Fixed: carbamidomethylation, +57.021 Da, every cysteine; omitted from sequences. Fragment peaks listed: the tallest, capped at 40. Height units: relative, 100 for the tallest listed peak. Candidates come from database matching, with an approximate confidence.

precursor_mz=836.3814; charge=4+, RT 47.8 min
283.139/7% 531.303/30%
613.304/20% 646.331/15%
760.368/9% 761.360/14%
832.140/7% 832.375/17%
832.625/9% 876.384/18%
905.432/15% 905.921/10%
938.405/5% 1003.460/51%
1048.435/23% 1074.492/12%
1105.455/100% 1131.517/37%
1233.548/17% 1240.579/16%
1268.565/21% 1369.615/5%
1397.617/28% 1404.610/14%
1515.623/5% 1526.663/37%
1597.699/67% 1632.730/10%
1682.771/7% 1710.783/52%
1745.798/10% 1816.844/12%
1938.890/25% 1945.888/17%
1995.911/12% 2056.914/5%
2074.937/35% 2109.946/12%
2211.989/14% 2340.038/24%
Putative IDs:
* RLNNDFAGDAGHEEALVEGNKGGDDDDGWLR, 99%
Modified residues: none; Chemical formula: C139H208N44O53; Calculated monoisotopic mass: 3341.4933 Da; Share of listed intensity explained: 92%; Protein's organism: Sordaria macrospora; Measured neutral mass: 3341.496 Da; Order not shown by the fragments: R1-D5, A7-D9, G23-D24, G28-R31
Peak assignments:
283.139/7%[?] 531.303/30%[y4]
613.304/20%[b5] 646.331/15%[y5]
760.368/9%[b6] 761.360/14%[y6]
832.140/7%[?] 832.375/17%[?]
832.625/9%[?] 876.384/18%[y7]
905.432/15%[b17²⁺] 905.921/10%[?]
938.405/5%[?] 1003.460/51%[b9]
1048.435/23%[y9] 1074.492/12%[b10]
1105.455/100%[y10] 1131.517/37%[b11]
1233.548/17%[y11] 1240.579/16%[a12]
1268.565/21%[b12] 1369.615/5%[a13]
1397.617/28%[b13] 1404.610/14%[y13]
1515.623/5%[?] 1526.663/37%[b14]
1597.699/67%[b15] 1632.730/10%[y15]
1682.771/7%[?] 1710.783/52%[b16]
1745.798/10%[y16] 1816.844/12%[y17]
1938.890/25%[b18] 1945.888/17%[y18]
1995.911/12%[b19] 2056.914/5%[y19-H2O]
2074.937/35%[y19] 2109.946/12%[b20]
2211.989/14%[y20] 2340.038/24%[y22]

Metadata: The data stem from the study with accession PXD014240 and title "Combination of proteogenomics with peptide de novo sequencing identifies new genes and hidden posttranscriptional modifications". The sample was taken from Sordaria macrospora. Conditions of this sample: strain: R19027 (wild type); genotype: wild type; genome: PRJNA391581; material: mycelium; time: 7 days; medium: BMM liquid medium; method: trypsin digestion, pH 8. Enzymatic digestion was performed using trypsin.